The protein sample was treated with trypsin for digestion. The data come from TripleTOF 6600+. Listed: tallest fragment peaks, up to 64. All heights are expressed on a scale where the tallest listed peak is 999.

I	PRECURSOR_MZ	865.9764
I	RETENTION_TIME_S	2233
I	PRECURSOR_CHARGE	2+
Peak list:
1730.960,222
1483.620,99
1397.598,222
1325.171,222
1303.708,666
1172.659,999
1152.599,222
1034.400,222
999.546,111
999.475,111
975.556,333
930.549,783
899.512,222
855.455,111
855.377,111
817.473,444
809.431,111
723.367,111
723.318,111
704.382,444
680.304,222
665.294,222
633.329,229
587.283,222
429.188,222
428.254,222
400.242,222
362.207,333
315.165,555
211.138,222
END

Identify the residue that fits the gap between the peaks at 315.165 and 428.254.
The match is leucine or isoleucine (L/I): gap 113.089, residue mass 113.084.

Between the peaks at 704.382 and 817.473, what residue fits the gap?
Peak-to-peak difference 113.091; matches leucine or isoleucine (L/I), residue mass 113.084.

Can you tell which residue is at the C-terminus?
K, lysine.

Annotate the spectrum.
362.207 y4, 704.382 y8, 817.473 y9, 930.549 y10, 1172.659 y12, 1303.708 y13, 809.431 y16++, 315.165 b3, 428.254 b4, 400.242 y9-H2O++

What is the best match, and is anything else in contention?
ISNIMNQLLASAIAGSK
Confidence: 99%

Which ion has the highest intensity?
The ion y12 gives the peak at m/z 1172.659; it corresponds to the last 12 residues (NQLLASAIAGSK), charge 1+.